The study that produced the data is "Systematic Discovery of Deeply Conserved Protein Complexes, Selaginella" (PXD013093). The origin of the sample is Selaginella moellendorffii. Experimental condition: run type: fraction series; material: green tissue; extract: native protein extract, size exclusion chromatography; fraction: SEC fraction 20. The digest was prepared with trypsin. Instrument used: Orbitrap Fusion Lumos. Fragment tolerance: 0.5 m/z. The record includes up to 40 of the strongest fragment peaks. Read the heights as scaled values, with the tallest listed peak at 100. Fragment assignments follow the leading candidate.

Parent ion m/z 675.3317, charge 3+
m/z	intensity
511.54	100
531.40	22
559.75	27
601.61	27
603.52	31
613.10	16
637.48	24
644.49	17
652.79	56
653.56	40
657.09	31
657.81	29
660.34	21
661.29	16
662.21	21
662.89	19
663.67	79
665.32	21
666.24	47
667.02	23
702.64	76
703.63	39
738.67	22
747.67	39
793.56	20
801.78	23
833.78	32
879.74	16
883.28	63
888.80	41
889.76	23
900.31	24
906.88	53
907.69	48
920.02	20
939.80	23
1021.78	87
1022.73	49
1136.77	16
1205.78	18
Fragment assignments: 601.61 (y5) | 702.64 (y6) | 801.78 (y7) | 888.80 (y8) | 559.75 (y11^2) | 747.67 (y15^2) | 920.02 (y18^2) | 531.40 (b5) | 1136.77 (b12) | 662.21 (b14^2) | 833.78 (b17^2) | 883.28 (b18^2) | 939.80 (b19^2) | 738.67 (y15-H2O^2) | 660.34 (b6-H2O) | 603.52 (b13-H2O^2) | 703.63 (y6 iso1) | 889.76 (y8 iso1)
Best candidate: ANDTEFGGDASASVTELVLK [0.90]
Modified residues: none
Elemental formula: C86H138N22O34
Calculated mass: 2022.9746 Da
Share of listed intensity explained: 40%
Cleavages seen: 10 of 19
Stretches of unproven order: A1-N2, D3-E5, F6-D9, A10-A12, E16-L17